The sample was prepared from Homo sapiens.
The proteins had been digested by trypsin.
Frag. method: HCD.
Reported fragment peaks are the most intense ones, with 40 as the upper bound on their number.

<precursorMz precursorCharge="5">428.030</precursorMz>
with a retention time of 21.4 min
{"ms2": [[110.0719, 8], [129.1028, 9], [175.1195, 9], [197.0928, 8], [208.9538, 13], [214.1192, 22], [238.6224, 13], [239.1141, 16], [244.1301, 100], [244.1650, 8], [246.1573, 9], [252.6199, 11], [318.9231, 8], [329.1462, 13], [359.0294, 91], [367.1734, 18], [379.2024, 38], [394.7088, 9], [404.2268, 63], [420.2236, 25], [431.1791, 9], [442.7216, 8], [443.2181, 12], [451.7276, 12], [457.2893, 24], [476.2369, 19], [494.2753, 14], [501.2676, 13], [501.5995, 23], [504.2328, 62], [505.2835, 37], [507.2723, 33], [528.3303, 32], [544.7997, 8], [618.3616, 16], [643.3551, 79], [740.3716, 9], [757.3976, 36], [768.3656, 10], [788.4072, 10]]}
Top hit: THQHIPYRENKNLTGTAR
ID confidence: 0.90
Calculated monoisotopic mass: 2135.0984 Da
Matched intensity: 29%
Bonds covered: 8 of 17
Order taken from the database: T1-H2, P6-N12, L13-T14, G15-T16
Peak assignments: {"imm H": 110.0719, "y1": 175.1195, "b2": 239.1141, "y2": 246.1573, "b4++": 252.6199, "b3": 367.1734, "y4": 404.2268, "a4": 476.2369, "b4": 504.2328, "y13+++": 507.2723, "y6": 618.3616, "int PYRENK": 788.4072}